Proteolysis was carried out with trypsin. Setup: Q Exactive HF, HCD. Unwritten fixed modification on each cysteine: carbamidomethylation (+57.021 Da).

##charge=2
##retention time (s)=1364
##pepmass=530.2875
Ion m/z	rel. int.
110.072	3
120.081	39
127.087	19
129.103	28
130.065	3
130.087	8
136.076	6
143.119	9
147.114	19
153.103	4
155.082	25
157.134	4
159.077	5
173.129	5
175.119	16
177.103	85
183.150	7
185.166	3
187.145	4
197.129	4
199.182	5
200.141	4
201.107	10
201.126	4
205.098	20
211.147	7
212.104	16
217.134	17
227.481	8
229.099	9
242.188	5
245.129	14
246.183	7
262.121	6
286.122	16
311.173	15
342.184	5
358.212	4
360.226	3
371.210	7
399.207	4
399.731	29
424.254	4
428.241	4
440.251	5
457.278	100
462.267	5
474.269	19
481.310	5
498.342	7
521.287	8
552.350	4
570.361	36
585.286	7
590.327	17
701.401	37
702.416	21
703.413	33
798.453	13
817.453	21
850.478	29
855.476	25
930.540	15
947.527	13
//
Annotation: 457.278 = y4 | 177.103 = a2 | 120.081 = imm. F | 701.401 = y6 | 570.361 = y5 | 399.731 = y7²⁺ | 129.103 = y1-H2O | 155.082 = internal GP | 855.476 = y8 | 205.098 = b2 | 147.114 = y1 | 127.087 = internal GP-CO | 212.104 = internal PN | 286.122 = internal GPM | 311.173 = internal PNV | 798.453 = y7 | 201.107 = internal PM-CO | 229.099 = internal PM | 521.287 = p-H2O²⁺ | 130.087 = y1-NH3 | 246.183 = y2 | 211.147 = internal LP | 183.150 = internal LP-CO | 585.286 = b6-H2O | 262.121 = b3 | 440.251 = y4-NH3 | 342.184 = internal PML | 424.254 = internal LPNV | 428.241 = y8²⁺ | 399.207 = internal GPML | 360.226 = y3
Assignment: GFGPMLPNVK, 0.99
Elemental formula: C49H78N12O12S | Precursor mass error: +2.0 ppm | Explained intensity: 66% | Bonds covered: 8 of 9 | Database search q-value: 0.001 | Order not shown by the fragments: G1-F2